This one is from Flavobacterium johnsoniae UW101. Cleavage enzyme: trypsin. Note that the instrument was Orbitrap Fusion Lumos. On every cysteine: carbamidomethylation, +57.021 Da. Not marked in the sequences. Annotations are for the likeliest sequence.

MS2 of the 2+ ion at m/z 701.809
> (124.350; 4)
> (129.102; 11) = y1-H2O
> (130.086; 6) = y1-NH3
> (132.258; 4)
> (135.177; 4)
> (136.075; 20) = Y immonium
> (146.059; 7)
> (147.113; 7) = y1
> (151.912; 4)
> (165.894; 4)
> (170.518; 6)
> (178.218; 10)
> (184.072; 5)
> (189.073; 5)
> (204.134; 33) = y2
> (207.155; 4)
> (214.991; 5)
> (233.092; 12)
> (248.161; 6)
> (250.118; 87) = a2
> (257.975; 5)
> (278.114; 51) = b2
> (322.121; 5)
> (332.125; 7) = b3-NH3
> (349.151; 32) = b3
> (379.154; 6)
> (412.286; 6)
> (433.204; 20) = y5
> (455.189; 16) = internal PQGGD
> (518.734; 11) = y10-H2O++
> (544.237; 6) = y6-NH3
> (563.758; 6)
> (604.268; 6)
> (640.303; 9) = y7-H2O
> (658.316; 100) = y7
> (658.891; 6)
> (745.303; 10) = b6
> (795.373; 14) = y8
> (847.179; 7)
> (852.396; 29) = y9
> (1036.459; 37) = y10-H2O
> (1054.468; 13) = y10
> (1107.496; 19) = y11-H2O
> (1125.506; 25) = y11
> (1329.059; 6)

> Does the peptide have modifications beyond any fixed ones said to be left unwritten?
Yes. Reportable: oxidation on W4.

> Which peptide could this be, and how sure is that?
NYAW[Oxidation]GHPQGGDGK
Est. probability: 0.90